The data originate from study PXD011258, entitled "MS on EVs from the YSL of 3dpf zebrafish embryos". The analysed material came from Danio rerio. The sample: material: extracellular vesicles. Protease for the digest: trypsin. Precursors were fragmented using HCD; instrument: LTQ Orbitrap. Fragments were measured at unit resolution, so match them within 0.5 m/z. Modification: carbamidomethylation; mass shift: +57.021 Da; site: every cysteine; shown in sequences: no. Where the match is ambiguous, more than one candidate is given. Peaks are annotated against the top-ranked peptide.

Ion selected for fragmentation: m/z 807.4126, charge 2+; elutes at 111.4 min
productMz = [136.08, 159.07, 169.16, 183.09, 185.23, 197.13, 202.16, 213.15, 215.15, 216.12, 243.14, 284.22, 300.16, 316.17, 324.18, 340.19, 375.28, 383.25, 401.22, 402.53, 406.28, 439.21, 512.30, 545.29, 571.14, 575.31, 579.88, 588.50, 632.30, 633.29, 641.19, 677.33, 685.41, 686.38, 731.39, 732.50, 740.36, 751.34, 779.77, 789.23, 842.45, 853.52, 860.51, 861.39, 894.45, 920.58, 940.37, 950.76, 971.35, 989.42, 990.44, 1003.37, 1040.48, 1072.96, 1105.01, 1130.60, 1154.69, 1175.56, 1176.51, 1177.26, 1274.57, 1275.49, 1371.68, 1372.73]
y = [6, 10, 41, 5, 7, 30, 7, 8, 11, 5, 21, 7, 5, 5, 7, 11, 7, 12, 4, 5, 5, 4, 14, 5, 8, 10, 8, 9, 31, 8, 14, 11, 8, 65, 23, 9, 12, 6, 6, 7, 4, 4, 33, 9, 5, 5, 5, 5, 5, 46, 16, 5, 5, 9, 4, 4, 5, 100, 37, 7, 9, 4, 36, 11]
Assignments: 375.28 y3 +LSR; 575.31 y5 +AE; 632.30 y6 +G; 731.39 y7 +V; 860.51 y8 +E; 989.42 y9 +E; 1175.56 y10 +W; 588.50 y10^2; 1274.57 y11 +V; 1371.68 y12 +P; 686.38 y12^2; 243.14 b2 +LE; 340.19 b3 +P; 439.21 b4 +V; 842.45 y8-H2O; 677.33 y12-H2O^2; 215.15 a2; 159.07 immonium W; 633.29 y6 M+1; 732.50 y7 M+1; 861.39 y8 M+1; 990.44 y9 M+1; 1176.51 y10 M+1; 1275.49 y11 M+1; 1372.73 y12 M+1
Likeliest peptide: LEPVWEEVGAELSR
Match confidence: 0.99
Mods: none
Formula: C72H112N18O24
Precursor error: +0.6 ppm
Bond coverage: 9 of 13
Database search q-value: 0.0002
Protein: Protein disulfide-isomerase TMX3 isoform X2 (tmx3b, A0AC58IQI6)
Position in protein: 52-65
Species: Danio rerio
Observed mass: 1612.811 Da